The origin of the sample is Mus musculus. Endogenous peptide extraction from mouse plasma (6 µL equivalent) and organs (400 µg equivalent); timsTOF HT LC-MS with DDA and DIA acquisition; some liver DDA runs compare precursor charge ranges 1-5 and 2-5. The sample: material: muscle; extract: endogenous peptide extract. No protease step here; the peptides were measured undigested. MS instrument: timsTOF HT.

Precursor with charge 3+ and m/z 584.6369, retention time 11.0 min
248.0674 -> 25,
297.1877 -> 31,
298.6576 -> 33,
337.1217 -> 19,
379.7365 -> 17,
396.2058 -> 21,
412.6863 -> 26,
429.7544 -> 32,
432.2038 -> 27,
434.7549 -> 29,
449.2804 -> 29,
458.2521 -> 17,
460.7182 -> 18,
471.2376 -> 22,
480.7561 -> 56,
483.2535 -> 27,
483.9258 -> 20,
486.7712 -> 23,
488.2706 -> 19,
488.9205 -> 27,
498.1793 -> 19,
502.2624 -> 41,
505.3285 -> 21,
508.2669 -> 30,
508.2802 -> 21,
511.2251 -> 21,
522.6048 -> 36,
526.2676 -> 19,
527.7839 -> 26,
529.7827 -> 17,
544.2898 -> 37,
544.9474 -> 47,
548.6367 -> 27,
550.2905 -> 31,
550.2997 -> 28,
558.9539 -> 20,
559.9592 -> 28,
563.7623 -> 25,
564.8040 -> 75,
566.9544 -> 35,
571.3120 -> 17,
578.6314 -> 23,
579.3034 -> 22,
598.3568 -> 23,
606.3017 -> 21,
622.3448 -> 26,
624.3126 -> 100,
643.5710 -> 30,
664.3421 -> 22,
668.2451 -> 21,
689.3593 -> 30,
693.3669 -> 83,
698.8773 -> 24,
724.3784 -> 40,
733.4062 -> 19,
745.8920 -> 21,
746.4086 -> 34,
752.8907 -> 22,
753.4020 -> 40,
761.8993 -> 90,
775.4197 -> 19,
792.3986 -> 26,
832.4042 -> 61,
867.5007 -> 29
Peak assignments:
480.76,y9^2+
508.27,y15^3+
511.23,b5
564.80,y11^2+
578.63,prec-H2O^3+
606.30,b6-H2O
624.31,b6
689.36,b13^2+
693.37,y14^2+
745.89,b14^2+
752.89,y15-H2O^2+
761.90,y15^2+
792.40,b8
832.40,y8
Suggested sequence: TQHSGLPAKAKEELGEG
Chance of being right: 0.99
PTMs: none | Elemental formula: C74H122N22O27 | Theoretical neutral mass: 1750.8850 Da | Explained intensity: 34% | Cleavages seen: 8 of 16 | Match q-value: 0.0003 | Taxon: Mus musculus